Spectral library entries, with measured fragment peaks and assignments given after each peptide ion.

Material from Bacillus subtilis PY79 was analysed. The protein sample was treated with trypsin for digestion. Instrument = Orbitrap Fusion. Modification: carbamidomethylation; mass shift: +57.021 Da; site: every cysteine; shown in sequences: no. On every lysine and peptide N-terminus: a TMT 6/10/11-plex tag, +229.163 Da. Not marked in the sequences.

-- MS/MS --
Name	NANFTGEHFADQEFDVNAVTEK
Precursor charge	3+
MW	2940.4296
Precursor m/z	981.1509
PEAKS
peak 110.072 468 "imm H"
peak 120.081 87 "imm F"
peak 136.076 27
peak 175.119 26
peak 176.160 43
peak 178.231 74
peak 188.160 38
peak 230.171 369 "intact tag"
peak 248.182 43
peak 257.140 40 "internal-HF-CO"
peak 259.267 941
peak 267.110 24 "internal-EH"
peak 285.135 58 "internal-HF"
peak 324.132 32 "internal-GEH"
peak 344.214 91 "b1"
peak 371.691 29
peak 376.277 240 "y1"
peak 380.204 43
peak 387.256 34 "a2"
peak 408.715 28
peak 415.252 67 "b2"
peak 471.200 51 "internal-GEHF"
peak 505.320 123 "y2"
peak 527.769 47
peak 529.295 189 "b3"
peak 541.766 66 "b8-H2O++"
peak 550.772 413 "b8++"
peak 606.368 338 "y3"
peak 648.369 76 "a4"
peak 659.825 74 "b10++"
peak 676.363 180 "b4"
peak 705.436 164 "y4"
peak 717.338 230 "b11++"
peak 749.415 32 "a5"
peak 759.412 25
peak 776.474 102 "y5"
peak 777.411 196 "b5"
peak 781.367 70 "b12++"
peak 816.422 26 "b6-H2O"
peak 817.411 25 "b6-NH3"
peak 834.433 225 "b6"
peak 873.491 24 "y6-NH3"
peak 890.516 174 "y6"
peak 918.451 33
peak 935.481 259 "a7"
peak 945.463 30 "b7-H2O"
peak 946.450 63 "b7-NH3"
peak 962.476 28
peak 963.475 999 "b7"
peak 976.936 63 "b15++"
peak 989.583 91 "y7"
peak 1072.540 276 "a8"
peak 1083.504 36
peak 1100.534 117 "b8"
peak 1104.611 67 "y8"
peak 1219.597 134
peak 1247.604 162 "b9"
peak 1251.677 55 "y9"
peak 1415.655 59 "b11-H2O"
peak 1450.693 84
peak 1533.734 46
peak 1690.769 112 "b13"
peak 1934.839 40
peak 1960.874 46
Reliability: secure

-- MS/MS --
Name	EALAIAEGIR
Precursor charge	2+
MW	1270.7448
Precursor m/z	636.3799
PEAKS
peak 110.071 134
peak 120.081 52
peak 123.080 32
peak 135.081 60
peak 143.118 28
peak 158.092 51 "y1-NH3"
peak 175.025 24
peak 175.119 175 "y1"
peak 176.160 49
peak 178.232 130
peak 188.160 46
peak 197.129 35
peak 201.087 24
peak 203.102 34
peak 230.170 328 "intact tag"
peak 237.163 95
peak 248.181 35
peak 253.093 28
peak 256.166 23 "internal-ALA"
peak 259.265 977
peak 271.143 69
peak 271.178 25 "y2-NH3"
peak 289.163 25
peak 315.261 28
peak 328.198 51 "y3-NH3"
peak 331.218 69 "a1"
peak 345.199 33
peak 345.225 218 "y3"
peak 359.213 126 "b1"
peak 376.276 224
peak 402.255 32 "a2"
peak 430.251 133 "b2"
peak 456.247 24
peak 471.311 25
peak 473.330 97
peak 474.269 25 "y4"
peak 515.341 31 "a3"
peak 528.280 25 "y5-NH3"
peak 543.335 133 "b3"
peak 545.306 43 "y5"
peak 565.286 94
peak 572.398 125
peak 614.373 413 "b4"
peak 614.897 27
peak 627.377 26 "prec-H2O++"
peak 627.889 27
peak 650.370 39
peak 658.388 27 "y6"
peak 678.367 149
peak 700.427 22
peak 727.388 25
peak 727.458 269 "b5"
peak 729.428 71 "y7"
peak 791.452 53
peak 798.494 142 "b6"
peak 842.514 78 "y8"
peak 913.479 47
peak 913.548 221 "y9"
peak 927.537 85 "b7"
peak 984.559 128 "b8"
peak 1042.592 108
peak 1096.604 115
peak 1113.624 999
peak 1113.767 30
Reliability: secure

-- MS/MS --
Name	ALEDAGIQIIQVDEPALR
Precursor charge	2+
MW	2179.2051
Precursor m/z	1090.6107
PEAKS
peak 158.093 25 "y1-NH3"
peak 169.098 54 "internal-PA"
peak 175.119 150 "y1"
peak 176.160 51
peak 188.160 65
peak 230.171 435 "intact tag"
peak 242.151 56 "internal-IQ"
peak 248.182 24
peak 259.272 999
peak 271.177 47 "y2-NH3"
peak 273.213 135 "a1"
peak 282.182 28 "internal-PAL"
peak 288.204 21 "y2"
peak 299.173 22 "internal-GIQ"
peak 301.208 272 "b1"
peak 331.219 35
peak 342.215 21 "y3-NH3"
peak 355.235 24 "internal-IQI"
peak 359.214 59
peak 365.220 20
peak 376.277 130
peak 386.298 63 "a2"
peak 402.256 19
peak 414.293 126 "b2"
peak 430.251 40
peak 439.268 99 "y4-NH3"
peak 456.294 457 "y4"
peak 483.294 18 "internal-QIIQ"
peak 489.361 38
peak 515.341 47 "a3"
peak 517.284 54
peak 543.336 112 "b3"
peak 567.326 66 "y5-H2O"
peak 576.321 25
peak 585.337 325 "y5"
peak 590.409 26
peak 604.316 125
peak 658.363 417 "b4"
peak 661.447 37
peak 689.405 50
peak 699.389 41
peak 700.364 23 "y6"
peak 717.400 149
peak 729.400 120 "b5"
peak 786.422 322 "b6"
peak 799.434 25 "y7"
peak 808.515 116
peak 816.469 144
peak 871.510 80 "a7"
peak 899.506 184 "b7"
peak 916.533 23
peak 923.543 29
peak 927.492 40 "y8"
peak 929.552 75
peak 999.571 22 "a8"
peak 1027.564 219 "b8"
peak 1040.575 42 "y9"
peak 1140.648 75 "b9"
peak 1154.664 27
peak 1253.730 28 "b10"
peak 1281.718 28 "y11"
peak 1451.823 31 "y13"
peak 1522.857 65 "y14"
peak 2162.202 23
Reliability: secure

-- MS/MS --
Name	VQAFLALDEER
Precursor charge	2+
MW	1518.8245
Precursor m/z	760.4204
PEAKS
peak 110.072 80
peak 115.087 22
peak 116.071 21
peak 120.081 105 "imm F"
peak 136.076 51
peak 158.093 45 "y1-NH3"
peak 169.134 20
peak 175.119 167 "y1"
peak 176.160 49
peak 188.160 59
peak 212.140 31
peak 219.114 20 "internal-AF"
peak 226.119 26
peak 229.119 29 "internal-LD"
peak 230.171 470 "intact tag"
peak 245.077 20 "internal-DE"
peak 248.182 55
peak 259.267 999
peak 269.125 22
peak 285.157 23
peak 287.136 26 "y2-NH3"
peak 301.245 120 "a1"
peak 304.163 155 "y2"
peak 313.244 23
peak 329.240 129 "b1"
peak 332.198 25 "internal-AFL"
peak 347.173 34 "internal-QAF"
peak 355.163 22
peak 376.277 165
peak 415.195 19 "y3-H2O"
peak 429.304 31 "a2"
peak 433.206 181 "y3"
peak 447.315 40
peak 457.299 137 "b2"
peak 490.321 25
peak 500.341 36 "a3"
peak 518.352 29
peak 528.336 148 "b3"
peak 539.341 64
peak 547.343 22
peak 548.233 20 "y4"
peak 548.345 45
peak 647.409 51 "a4"
peak 652.426 20
peak 663.372 23
peak 675.405 239 "b4"
peak 732.354 40 "y6"
peak 742.469 26
peak 749.478 140
peak 782.445 27
peak 788.489 160 "b5"
peak 796.361 19
peak 845.439 46 "y7"
peak 859.526 117 "b6"
peak 979.570 44
peak 992.508 57 "y8"
peak 1063.544 82 "y9"
peak 1087.636 72 "b8"
peak 1174.578 49 "y10-NH3"
peak 1191.604 108 "y10"
peak 1216.682 22 "b9"
peak 1290.673 62
peak 1344.688 60
peak 1361.705 398
Reliability: secure

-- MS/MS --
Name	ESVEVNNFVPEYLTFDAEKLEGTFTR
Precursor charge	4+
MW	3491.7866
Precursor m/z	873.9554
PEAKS
peak 120.081 390 "imm F"
peak 136.076 54 "imm Y"
peak 175.119 56 "y1"
peak 176.160 26
peak 178.231 172
peak 183.113 38
peak 199.108 161 "internal-PE-CO"
peak 205.101 23
peak 212.067 43
peak 214.119 42 "internal-VN"
peak 227.103 331 "internal-PE"
peak 229.094 62 "internal-NN"
peak 230.171 116 "intact tag"
peak 234.124 31
peak 249.161 22
peak 259.268 448
peak 311.136 34
peak 337.682 28
peak 359.214 70 "b1"
peak 376.277 25
peak 387.218 31
peak 390.167 239 "internal-PEY"
peak 446.246 117 "b2"
peak 503.251 22 "internal-PEYL"
peak 517.320 87 "a3"
peak 527.302 23 "b3-H2O"
peak 545.315 232 "b3"
peak 581.306 127 "y5"
peak 646.362 86 "y9-H2O++"
peak 674.357 873 "b4"
peak 710.347 37 "y6"
peak 745.432 49 "a5"
peak 755.416 41 "b5-H2O"
peak 773.426 472 "b5"
peak 823.434 50 "y7"
peak 836.640 27
peak 859.477 33 "a6"
peak 869.458 35 "y20+++"
peak 886.474 67
peak 887.469 480 "b6"
peak 956.489 24
peak 973.516 92 "a7"
peak 984.487 180 "b7-NH3"
peak 1001.511 822 "b7"
peak 1018.068 22
peak 1120.583 52 "a8"
peak 1124.585 97
peak 1131.551 57 "b8-NH3"
peak 1148.580 314 "b8"
peak 1180.696 101 "y8"
peak 1222.641 47
peak 1247.646 71 "b9"
peak 1309.734 36 "y9"
peak 1380.768 555 "y10"
peak 1495.794 79 "y11"
peak 1642.870 177 "y12"
peak 1743.914 241 "y13"
peak 1857.003 220 "y14"
peak 2020.059 310 "y15"
peak 2131.092 39 "y16-H2O"
peak 2150.103 122
peak 2228.147 119 "y17-H2O"
peak 2246.157 999 "y17"
peak 2346.230 42
Reliability: secure